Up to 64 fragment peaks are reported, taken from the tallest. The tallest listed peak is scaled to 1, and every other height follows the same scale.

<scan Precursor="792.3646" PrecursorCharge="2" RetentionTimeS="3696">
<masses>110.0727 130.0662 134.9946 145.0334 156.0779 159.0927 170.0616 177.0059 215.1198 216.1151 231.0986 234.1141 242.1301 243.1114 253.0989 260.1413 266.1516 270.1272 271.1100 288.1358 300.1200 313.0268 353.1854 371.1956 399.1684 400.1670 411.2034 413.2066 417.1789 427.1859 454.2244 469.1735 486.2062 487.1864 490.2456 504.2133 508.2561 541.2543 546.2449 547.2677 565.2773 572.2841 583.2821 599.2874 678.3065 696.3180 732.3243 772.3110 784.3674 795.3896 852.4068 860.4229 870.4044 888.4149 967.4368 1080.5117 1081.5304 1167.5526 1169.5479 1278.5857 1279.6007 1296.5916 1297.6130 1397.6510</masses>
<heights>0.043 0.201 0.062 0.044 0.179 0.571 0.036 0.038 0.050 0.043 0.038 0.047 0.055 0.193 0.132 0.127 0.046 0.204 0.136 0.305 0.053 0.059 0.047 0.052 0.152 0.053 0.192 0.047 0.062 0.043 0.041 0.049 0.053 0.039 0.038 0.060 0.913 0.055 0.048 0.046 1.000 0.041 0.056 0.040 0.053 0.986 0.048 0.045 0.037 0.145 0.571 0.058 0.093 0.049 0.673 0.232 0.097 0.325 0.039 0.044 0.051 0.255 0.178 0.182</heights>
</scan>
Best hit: WTESLDGVMGPPASH (high, 99%)
PTMs: none
Molecular formula: C69H102N18O23S
Error: +3.8 ppm
Bond coverage: 13 of 14
Measured neutral mass: 1582.715 Da
Order taken from the database: P12-A13
Fragment ions:
mz,ion
110.0727,imm. H
156.0779,y1
159.0927,imm. W
231.0986,internal TE
243.1114,y2
260.1413,a2
266.1516,internal PPA
270.1272,b2-H2O
288.1358,b2
353.1854,internal PPAS
399.1684,b3-H2O
411.2034,y4
417.1789,b3
486.2062,b4-H2O
490.2456,y5-H2O
504.2133,b4
508.2561,y5
547.2677,y6-H2O
565.2773,y6
599.2874,b5-H2O
678.3065,y7-H2O
696.3180,y7
732.3243,b6
795.3896,y8
852.4068,y9
860.4229,a8
870.4044,b8-H2O
888.4149,b8
967.4368,y10
1080.5117,y11
1167.5526,y12
1278.5857,y13-H2O
1296.5916,y13
1397.6510,y14

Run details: The sample was prepared from Homo sapiens. The technique used to fragment the peptides was HCD.